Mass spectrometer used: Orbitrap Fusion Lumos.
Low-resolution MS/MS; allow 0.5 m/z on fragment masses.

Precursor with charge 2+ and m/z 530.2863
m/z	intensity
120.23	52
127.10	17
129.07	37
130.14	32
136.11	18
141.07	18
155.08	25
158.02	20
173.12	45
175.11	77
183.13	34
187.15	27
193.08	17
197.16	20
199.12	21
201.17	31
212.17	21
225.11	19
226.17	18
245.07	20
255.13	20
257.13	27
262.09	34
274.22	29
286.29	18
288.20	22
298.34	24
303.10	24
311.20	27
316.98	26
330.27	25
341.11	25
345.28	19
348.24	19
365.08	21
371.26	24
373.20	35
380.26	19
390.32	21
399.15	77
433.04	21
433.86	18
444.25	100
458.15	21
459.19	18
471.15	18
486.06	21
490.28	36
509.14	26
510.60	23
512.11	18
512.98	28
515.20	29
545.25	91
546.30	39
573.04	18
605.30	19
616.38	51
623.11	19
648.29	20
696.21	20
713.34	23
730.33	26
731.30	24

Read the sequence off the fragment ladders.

Neutral precursor mass: 1058.558 Da, from m/z 530.2863 at charge 2+.

Stepping through the y ions from the C-terminus, beginning from water plus a proton (19.018):
y1 175.11: +156.09 = R
y2 274.22: +99.11 = V
y3 373.20: +98.98 = V
y5 545.25: +172.05 = a gap, perhaps A + T, or D + G
y6 616.38: +71.13 = A
y7 730.33: +113.95 = N
What remains between the final y ion and the whole peptide (MH+)? 329.24 = an open gap

Stepping through the b ions from the N-terminus, beginning from a proton (1.007):
b? 183.13: +182.12 = an open gap
b? 330.27: +147.14 = F
b? 515.20: +184.93 = a gap, perhaps A + N, or G + K/Q

Reading, N- to C-terminus: [gap 182.12]FNA[gap 172.05]VVR (unresolved stretches are given as masses).

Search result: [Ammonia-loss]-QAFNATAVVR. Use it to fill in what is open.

182.12: [Ammonia-loss]-QA, 182.069 by calculation
172.05: TA, 172.085 by calculation
The whole peptide comes to 1058.551 Da, against 1058.558 measured.

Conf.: high, 99%
Assignments: 120.23 -> immonium F, 155.08 -> a2, 175.11 -> y1, 183.13 -> b2, 257.13 -> y2-NH3, 274.22 -> y2, 330.27 -> b3, 373.20 -> y3, 444.25 -> y4 or b4, 515.20 -> b5, 545.25 -> y5, 546.30 -> y5 M+1, 616.38 -> y6, 730.33 -> y7